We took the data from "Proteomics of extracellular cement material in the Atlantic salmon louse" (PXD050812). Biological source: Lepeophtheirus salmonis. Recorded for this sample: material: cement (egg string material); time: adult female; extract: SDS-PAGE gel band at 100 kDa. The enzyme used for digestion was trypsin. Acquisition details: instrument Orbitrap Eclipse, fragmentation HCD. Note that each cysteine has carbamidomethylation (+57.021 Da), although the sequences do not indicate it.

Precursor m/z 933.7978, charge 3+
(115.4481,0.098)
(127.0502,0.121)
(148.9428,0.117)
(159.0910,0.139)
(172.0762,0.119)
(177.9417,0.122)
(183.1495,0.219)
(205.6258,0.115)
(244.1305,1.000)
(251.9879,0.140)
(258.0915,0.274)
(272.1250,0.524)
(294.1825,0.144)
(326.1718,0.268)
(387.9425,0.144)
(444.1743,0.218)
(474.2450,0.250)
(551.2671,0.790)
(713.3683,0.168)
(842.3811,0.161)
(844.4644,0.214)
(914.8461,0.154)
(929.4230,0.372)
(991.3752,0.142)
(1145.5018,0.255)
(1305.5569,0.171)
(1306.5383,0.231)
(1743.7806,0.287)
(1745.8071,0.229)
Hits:
1. TCIGVTVLVIPIDICSESYQPCFK - 90%
Modified residues: only the fixed ones | Formula: C124H199N29O38S3 | Precursor mass error: +0.8 ppm | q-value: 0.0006 | Protein: Uncharacterized protein (A0A0K2TLD0) | Organism: Lepeophtheirus salmonis | Order taken from the database: T1-L8, V9-I10, P11-C15, S16-E17, S18-Q20, P21-C22, F23-K24
Peak assignments: 551.2671 (y4), 929.4230 (y7), 1743.7806 (y14), 326.1718 (PID internal), 1145.5018 (y9), 844.4644 (b8), 713.3683 (b7-H2O), 294.1825 (y2)